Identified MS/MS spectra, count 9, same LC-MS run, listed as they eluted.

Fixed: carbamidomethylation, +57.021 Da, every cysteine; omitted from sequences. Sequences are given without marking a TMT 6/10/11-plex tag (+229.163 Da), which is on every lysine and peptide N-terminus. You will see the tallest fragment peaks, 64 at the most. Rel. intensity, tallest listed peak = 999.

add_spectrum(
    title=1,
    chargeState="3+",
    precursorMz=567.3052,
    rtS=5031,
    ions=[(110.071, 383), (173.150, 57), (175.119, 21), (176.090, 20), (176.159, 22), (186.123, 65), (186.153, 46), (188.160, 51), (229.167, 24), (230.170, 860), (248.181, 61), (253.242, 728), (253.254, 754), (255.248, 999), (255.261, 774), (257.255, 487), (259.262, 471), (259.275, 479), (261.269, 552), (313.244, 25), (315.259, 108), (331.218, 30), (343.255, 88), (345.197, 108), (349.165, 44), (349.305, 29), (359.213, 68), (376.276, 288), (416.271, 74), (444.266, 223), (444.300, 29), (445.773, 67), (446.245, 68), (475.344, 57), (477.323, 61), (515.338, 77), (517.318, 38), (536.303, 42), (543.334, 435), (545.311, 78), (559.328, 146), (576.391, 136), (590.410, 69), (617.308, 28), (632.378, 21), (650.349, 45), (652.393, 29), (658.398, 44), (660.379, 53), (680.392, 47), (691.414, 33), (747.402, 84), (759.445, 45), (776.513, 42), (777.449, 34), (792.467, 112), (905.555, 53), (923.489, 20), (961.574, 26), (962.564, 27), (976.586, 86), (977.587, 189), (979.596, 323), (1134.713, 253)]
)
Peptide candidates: {"DVVHLCPNCK": "99%"}
Modifications: only the fixed ones
Precursor error: -0.8 ppm
Share of listed intensity explained: 25%
Annotated peaks: 110.071 (imm. H), 230.170 (tag ion), 345.197 (b(1)), 376.276 (y(1)), 416.271 (a(2)), 444.266 (b(2)), 515.338 (a(3)), 536.303 (y(2)), 543.334 (b(3)), 650.349 (y(3)), 652.393 (a(4)), 680.392 (b(4)), 747.402 (y(4))

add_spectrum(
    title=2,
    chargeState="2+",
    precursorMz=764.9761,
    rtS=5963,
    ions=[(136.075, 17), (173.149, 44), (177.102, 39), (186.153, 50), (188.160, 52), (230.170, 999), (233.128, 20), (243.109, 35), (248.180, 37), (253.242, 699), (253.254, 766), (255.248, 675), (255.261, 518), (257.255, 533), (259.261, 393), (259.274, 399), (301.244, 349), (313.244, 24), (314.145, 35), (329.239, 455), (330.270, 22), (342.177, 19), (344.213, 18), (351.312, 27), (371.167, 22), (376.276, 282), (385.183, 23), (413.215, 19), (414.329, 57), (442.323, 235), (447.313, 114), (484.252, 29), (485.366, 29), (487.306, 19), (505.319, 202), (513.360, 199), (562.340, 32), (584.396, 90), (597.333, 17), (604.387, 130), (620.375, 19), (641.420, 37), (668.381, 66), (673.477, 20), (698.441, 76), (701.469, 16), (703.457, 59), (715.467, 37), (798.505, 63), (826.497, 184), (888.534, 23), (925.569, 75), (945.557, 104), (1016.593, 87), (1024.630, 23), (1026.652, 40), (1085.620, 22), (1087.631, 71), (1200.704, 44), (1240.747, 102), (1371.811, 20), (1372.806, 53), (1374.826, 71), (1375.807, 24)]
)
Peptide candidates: {"VIAAGGQVVEK": "99%"}
Modifications: only the fixed ones
Precursor error: -0.9 ppm
Share of listed intensity explained: 43%
Annotated peaks: 230.170 (tag ion), 243.109 (GGQ internal), 301.244 (a(1)), 314.145 (AGGQ internal), 329.239 (b(1)), 342.177 (GGQV internal), 376.276 (y(1)), 414.329 (a(2)), 442.323 (b(2)), 485.366 (a(3)), 487.306 (y(2)-H2O), 505.319 (y(2)), 513.360 (b(3)), 584.396 (b(4)), 604.387 (y(3)), 641.420 (b(5)), 698.441 (b(6)), 703.457 (y(4)), 798.505 (a(7)), 826.497 (b(7)), 888.534 (y(6)), 925.569 (b(8)), 945.557 (y(7)), 1016.593 (y(8)), 1024.630 (b(9)), 1087.631 (y(9))

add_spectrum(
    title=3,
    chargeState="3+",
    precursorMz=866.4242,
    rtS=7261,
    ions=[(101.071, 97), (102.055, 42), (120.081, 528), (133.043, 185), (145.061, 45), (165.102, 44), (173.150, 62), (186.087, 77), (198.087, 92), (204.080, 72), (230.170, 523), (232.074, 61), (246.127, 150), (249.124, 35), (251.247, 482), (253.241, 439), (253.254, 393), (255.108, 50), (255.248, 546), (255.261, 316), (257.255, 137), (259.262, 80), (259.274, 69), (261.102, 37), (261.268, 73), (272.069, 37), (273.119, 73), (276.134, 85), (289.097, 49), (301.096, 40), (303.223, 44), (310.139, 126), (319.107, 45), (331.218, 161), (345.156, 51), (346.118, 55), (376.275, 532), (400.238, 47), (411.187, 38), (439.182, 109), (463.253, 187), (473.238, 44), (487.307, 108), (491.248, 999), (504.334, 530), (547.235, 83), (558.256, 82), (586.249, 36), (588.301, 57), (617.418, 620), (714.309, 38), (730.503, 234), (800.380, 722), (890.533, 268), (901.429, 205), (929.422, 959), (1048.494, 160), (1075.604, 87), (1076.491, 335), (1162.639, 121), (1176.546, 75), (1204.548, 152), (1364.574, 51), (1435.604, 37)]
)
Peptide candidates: {"TCPPDEFQCASGQCILQK": "99%"}
Modifications: only the fixed ones
Precursor error: +0.7 ppm
Share of listed intensity explained: 73%
Annotated peaks: 101.071 (imm. Q), 102.055 (imm. E), 120.081 (imm. F), 133.043 (imm. C(cam)), 145.061 (SG internal), 186.087 (GQ internal), 204.080 (CA-CO internal), 230.170 (tag ion), 232.074 (CA internal), 255.108 (SGQ-H2O internal), 261.102 (QC-CO internal), 273.119 (SGQ internal), 276.134 (FQ internal), 289.097 (QC internal), 301.096 (CAS-H2O internal), 303.223 (a(1)), 310.139 (PPD internal), 319.107 (CAS internal), 331.218 (b(1)), 346.118 (GQC internal), 376.275 (y(1)), 439.182 (PPDE internal), 463.253 (a(2)), 473.238 (b(2)-H2O), 487.307 (y(2)-NH3), 491.248 (b(2)), 504.334 (y(2)), 586.249 (PPDEF internal), 588.301 (b(3)), 617.418 (y(3)), 714.309 (PPDEFQ internal), 730.503 (y(4)), 800.380 (b(5)), 890.533 (y(5)), 901.429 (a(6)), 929.422 (b(6)), 1048.494 (a(7)), 1075.604 (y(7)), 1076.491 (b(7)), 1162.639 (y(8)), 1204.548 (b(8)), 1364.574 (b(9))

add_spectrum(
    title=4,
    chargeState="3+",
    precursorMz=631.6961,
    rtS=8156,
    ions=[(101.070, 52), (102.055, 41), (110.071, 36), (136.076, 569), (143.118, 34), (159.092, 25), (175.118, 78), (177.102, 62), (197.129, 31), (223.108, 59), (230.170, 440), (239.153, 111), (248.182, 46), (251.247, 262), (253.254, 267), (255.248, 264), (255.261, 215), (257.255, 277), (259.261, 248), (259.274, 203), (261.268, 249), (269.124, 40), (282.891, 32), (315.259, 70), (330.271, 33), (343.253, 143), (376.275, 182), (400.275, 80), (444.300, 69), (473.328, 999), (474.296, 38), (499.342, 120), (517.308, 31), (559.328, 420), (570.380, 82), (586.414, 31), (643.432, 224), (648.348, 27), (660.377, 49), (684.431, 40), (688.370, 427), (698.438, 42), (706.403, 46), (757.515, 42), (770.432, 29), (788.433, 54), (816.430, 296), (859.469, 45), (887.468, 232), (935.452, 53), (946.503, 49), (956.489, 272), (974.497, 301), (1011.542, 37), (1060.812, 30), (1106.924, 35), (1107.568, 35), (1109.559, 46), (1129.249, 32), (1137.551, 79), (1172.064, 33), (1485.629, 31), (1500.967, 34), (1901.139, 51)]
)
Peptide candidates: {"LTDEQASYLGLPK": "99%"}
Modifications: only the fixed ones
Precursor error: +0.2 ppm
Share of listed intensity explained: 59%
Annotated peaks: 101.070 (imm. Q), 102.055 (imm. E), 136.076 (imm. Y), 230.170 (tag ion), 315.259 (a(1)), 343.253 (b(1)), 376.275 (y(1)), 444.300 (b(2)), 473.328 (y(2)), 559.328 (b(3)), 586.414 (y(3)), 643.432 (y(4)), 660.377 (a(4)), 688.370 (b(4)), 788.433 (a(5)), 816.430 (b(5)), 859.469 (a(6)), 887.468 (b(6)), 946.503 (a(7)), 956.489 (b(7)-H2O), 974.497 (b(7)), 1109.559 (a(8)), 1137.551 (b(8))

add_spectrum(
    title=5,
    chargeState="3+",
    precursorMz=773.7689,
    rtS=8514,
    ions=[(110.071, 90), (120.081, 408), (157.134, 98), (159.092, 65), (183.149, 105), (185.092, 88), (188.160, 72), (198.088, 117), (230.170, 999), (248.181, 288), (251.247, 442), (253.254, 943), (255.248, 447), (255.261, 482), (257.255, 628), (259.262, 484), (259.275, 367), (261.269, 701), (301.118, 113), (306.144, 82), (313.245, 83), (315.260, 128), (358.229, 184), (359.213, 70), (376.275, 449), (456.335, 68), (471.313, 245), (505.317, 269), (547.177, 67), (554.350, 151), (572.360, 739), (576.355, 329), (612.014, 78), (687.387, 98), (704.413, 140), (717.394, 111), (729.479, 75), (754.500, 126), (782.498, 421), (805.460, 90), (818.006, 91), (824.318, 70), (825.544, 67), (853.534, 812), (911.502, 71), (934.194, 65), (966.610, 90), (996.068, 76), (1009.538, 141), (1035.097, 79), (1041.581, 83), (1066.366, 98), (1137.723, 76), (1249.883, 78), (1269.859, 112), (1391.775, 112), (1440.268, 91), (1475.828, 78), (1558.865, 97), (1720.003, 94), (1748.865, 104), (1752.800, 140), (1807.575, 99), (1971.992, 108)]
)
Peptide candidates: {"QLTPIAIGSAEGFTQAEK": "99%"}
Modifications: only the fixed ones
Precursor error: -1.7 ppm
Share of listed intensity explained: 41%
Annotated peaks: 120.081 (imm. F), 230.170 (tag ion), 306.144 (GFT internal), 358.229 (b(1)), 376.275 (y(1)), 471.313 (b(2)), 505.317 (y(2)), 554.350 (b(3)-H2O), 572.360 (b(3)), 576.355 (y(3)), 687.387 (y(4)-NH3), 704.413 (y(4)), 754.500 (a(5)), 782.498 (b(5)), 805.460 (y(5)), 825.544 (a(6)), 853.534 (b(6)), 966.610 (b(7))

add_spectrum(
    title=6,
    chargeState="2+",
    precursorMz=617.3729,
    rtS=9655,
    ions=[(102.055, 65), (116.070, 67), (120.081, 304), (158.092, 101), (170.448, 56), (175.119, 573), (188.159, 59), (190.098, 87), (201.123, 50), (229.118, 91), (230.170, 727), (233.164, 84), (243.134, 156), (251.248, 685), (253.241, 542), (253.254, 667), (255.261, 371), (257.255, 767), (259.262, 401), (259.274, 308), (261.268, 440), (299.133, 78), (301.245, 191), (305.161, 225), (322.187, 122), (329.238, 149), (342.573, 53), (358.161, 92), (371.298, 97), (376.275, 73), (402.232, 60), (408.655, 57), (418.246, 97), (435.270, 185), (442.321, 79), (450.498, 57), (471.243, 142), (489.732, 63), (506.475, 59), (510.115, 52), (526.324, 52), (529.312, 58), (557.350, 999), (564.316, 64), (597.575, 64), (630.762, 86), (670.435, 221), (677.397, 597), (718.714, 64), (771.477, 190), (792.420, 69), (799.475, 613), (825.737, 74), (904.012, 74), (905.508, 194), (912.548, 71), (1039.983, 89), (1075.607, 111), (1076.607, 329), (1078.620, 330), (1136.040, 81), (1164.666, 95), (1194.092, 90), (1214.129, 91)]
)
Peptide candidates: {"VLDIELFR": "99%"}
Modifications: only the fixed ones
Precursor error: -1.6 ppm
Share of listed intensity explained: 45%
Annotated peaks: 102.055 (imm. E), 120.081 (imm. F), 158.092 (y(1)-NH3), 175.119 (y(1)), 230.170 (tag ion), 301.245 (a(1)), 305.161 (y(2)-NH3), 322.187 (y(2)), 329.238 (b(1)), 358.161 (DIE internal), 418.246 (y(3)-NH3), 435.270 (y(3)), 442.321 (b(2)), 471.243 (LDIE internal), 557.350 (b(3)), 564.316 (y(4)), 670.435 (b(4)), 677.397 (y(5)), 771.477 (a(5)), 792.420 (y(6)), 799.475 (b(5)), 905.508 (y(7))

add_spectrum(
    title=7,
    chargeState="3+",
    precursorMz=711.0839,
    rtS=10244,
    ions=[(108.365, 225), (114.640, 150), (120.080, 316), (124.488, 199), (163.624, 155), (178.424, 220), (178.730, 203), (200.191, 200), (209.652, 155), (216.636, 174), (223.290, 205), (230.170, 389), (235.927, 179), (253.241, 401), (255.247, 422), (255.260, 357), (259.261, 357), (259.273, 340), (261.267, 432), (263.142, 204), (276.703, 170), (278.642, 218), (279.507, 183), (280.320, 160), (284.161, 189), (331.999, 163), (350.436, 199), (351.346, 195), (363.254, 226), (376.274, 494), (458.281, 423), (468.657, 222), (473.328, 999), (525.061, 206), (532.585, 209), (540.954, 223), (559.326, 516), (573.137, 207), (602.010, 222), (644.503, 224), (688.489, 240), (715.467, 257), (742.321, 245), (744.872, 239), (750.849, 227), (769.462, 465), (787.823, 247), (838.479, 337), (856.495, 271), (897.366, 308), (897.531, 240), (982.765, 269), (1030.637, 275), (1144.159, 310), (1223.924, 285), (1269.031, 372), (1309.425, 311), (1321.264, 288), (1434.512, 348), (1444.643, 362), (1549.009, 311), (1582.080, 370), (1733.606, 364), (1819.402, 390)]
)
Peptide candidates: {"EVTPISITFDVNIPK": "90%"}
Modifications: only the fixed ones
Precursor error: -2.0 ppm
Share of listed intensity explained: 23%
Annotated peaks: 120.080 (imm. F), 230.170 (tag ion), 376.274 (y(1)), 458.281 (b(2)), 473.328 (y(2)), 559.326 (b(3)), 769.462 (b(5)), 838.479 (b(6)-H2O), 856.495 (b(6))

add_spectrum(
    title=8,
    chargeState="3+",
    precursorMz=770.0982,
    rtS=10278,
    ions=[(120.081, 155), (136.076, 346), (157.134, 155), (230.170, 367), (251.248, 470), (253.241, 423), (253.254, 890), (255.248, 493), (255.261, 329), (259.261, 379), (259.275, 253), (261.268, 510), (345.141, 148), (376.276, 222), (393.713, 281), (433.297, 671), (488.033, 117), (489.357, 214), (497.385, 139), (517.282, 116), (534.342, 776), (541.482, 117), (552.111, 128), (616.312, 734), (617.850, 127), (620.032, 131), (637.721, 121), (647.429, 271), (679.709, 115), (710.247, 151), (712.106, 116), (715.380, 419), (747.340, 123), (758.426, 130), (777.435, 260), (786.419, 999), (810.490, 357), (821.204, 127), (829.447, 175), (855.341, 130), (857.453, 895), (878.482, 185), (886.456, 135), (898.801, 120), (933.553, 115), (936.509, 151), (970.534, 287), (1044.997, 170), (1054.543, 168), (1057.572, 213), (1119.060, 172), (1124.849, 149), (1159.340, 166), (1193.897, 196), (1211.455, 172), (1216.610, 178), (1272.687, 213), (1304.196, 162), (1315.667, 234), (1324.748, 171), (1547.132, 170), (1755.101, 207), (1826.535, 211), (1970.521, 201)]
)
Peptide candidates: {"SSPDVAAISQEALYLTGK": "99%"}
Modifications: only the fixed ones
Precursor error: -0.0 ppm
Share of listed intensity explained: 40%
Annotated peaks: 136.076 (imm. Y), 230.170 (tag ion), 345.141 (SQE internal), 376.276 (y(1)), 433.297 (y(2)), 534.342 (y(3)), 616.312 (b(4)), 617.850 (y(9)-NH3++), 647.429 (y(4)), 715.380 (b(5)), 758.426 (a(6)), 786.419 (b(6)), 810.490 (y(5)), 857.453 (b(7)), 970.534 (b(8)), 1057.572 (b(9))

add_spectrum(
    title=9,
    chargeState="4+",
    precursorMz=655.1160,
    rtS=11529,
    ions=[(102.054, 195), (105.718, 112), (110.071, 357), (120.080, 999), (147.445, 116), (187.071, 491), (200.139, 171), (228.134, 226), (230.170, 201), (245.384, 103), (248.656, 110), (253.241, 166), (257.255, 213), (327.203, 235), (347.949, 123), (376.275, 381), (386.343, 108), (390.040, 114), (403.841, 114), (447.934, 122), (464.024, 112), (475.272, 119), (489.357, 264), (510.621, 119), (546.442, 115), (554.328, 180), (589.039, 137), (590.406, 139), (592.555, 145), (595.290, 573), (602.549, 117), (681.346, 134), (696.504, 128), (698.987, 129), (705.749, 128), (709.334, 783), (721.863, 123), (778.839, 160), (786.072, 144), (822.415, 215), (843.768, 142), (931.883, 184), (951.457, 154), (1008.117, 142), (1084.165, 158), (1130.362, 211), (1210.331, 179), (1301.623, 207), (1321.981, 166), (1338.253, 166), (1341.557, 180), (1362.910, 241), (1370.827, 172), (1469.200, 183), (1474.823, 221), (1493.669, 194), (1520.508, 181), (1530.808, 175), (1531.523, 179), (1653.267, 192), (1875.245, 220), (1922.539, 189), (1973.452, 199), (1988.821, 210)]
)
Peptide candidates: {"YSDNLELEDAIHTAILTLK": "90%"}
Modifications: only the fixed ones
Precursor error: -2.6 ppm
Share of listed intensity explained: 25%
Annotated peaks: 102.054 (imm. E), 110.071 (imm. H), 230.170 (tag ion), 376.275 (y(1)), 489.357 (y(2)), 590.406 (y(3)), 595.290 (b(3)), 709.334 (b(4)), 822.415 (b(5)), 951.457 (b(6))

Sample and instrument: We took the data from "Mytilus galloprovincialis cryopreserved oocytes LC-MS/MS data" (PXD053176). Derived from Mytilus galloprovincialis. Sample conditions: material: oocytes; multiplexed conditions: seawater control, DMSO 1.5 M, ethylene glycol 1.5 M, each cryoprotectant with flash freezing or monitored slow freezing; fraction: 5. The proteins had been digested by trypsin. The spectra were recorded on LTQ Orbitrap Elite.